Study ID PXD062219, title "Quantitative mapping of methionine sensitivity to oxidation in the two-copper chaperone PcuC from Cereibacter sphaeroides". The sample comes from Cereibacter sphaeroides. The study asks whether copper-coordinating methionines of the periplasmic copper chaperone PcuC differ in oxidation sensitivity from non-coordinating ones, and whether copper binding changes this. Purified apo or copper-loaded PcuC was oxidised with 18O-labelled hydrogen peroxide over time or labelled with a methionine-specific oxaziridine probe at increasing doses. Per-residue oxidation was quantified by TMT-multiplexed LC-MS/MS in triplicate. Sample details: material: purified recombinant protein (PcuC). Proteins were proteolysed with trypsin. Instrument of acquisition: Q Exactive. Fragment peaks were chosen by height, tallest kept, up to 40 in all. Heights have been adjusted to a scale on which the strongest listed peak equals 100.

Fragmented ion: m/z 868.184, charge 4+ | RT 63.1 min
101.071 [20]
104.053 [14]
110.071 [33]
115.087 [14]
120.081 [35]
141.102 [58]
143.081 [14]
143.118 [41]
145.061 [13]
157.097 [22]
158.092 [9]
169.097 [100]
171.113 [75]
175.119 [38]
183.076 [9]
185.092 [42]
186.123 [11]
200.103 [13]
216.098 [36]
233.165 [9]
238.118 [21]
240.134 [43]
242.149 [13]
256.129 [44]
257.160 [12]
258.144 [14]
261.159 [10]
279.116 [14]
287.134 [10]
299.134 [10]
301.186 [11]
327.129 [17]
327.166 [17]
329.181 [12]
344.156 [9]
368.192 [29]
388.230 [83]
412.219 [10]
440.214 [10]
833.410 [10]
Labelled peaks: y1 +R = 175.119, y4 +AAA = 388.230, y9 = 833.410, b2 +VA = 171.113, b3 +S = 258.144, y1-NH3 = 158.092, b3-H2O = 240.134, a2 = 143.118, int SGA = 216.098, int ASP-H2O = 238.118, int GAI = 242.149, int ASP = 256.129, int AQS = 287.134, int ASPA = 327.166, int SGAI = 329.181, int AQSG = 344.156, int PAAQ = 368.192, imm Q = 101.071, imm M = 104.053, imm H = 110.071, imm F = 120.081
Peptide candidates:
#1 VASPAAQSGAIFMVIENHGASDDRLVSAATDAAAR, about even
Observed mass: 3468.707 Da